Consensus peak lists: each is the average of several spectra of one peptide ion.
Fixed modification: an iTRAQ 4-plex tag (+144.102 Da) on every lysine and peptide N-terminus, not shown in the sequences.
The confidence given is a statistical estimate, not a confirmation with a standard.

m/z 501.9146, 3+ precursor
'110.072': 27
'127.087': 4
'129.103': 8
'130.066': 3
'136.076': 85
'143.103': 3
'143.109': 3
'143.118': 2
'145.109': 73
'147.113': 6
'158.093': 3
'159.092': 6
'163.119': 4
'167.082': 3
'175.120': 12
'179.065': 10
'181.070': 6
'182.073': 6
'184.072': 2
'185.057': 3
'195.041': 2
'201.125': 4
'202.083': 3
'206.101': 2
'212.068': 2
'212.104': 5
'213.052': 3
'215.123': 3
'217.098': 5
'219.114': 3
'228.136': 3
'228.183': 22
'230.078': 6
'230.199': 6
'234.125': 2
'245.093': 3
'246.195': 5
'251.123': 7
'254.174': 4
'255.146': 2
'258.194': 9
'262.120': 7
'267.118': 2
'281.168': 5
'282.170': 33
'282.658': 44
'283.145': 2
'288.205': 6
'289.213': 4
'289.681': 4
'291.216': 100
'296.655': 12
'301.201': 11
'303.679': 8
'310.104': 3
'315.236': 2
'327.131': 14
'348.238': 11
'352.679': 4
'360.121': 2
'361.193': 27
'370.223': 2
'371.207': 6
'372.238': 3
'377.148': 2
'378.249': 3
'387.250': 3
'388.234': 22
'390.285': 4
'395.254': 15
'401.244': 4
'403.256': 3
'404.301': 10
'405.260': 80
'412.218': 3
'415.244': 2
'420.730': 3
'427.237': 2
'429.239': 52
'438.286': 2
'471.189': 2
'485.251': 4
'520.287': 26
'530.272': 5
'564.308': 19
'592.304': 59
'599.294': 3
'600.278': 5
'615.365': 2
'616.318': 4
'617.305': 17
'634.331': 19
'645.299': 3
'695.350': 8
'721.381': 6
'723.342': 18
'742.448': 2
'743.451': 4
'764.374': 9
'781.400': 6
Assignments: 291.216 y1, 405.260 y2, 520.287 y3, 634.331 y4, 781.400 y5, 282.170 b1, 429.239 b2, 215.123 b2(2+), 592.304 b3, 296.655 b3(2+), 723.342 b4, 387.250 y2-H2O, 388.234 y2-NH3, 616.318 y4-H2O, 617.305 y4-NH3, 764.374 y5-NH3, 254.174 a1, 401.244 a2, 564.308 a3, 695.350 a4, 202.083 ND-CO internal, 230.078 ND internal, 234.125 FN-CO internal, 262.120 FN internal, 377.148 FND internal, 110.072 imm. H, 136.076 imm. Y, 145.109 intact tag
Possible sequences:
* HFYMFNDNK: very high, 99%
Mods: only the fixed ones; From protein: Leucine aminopeptidase (LAP, Q8IL11); Position in protein: 174-182; Taxon: Plasmodium falciparum; Residues the ladder does not order: none

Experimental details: The sample was prepared from Plasmodium falciparum. Precursors were fragmented using HCD.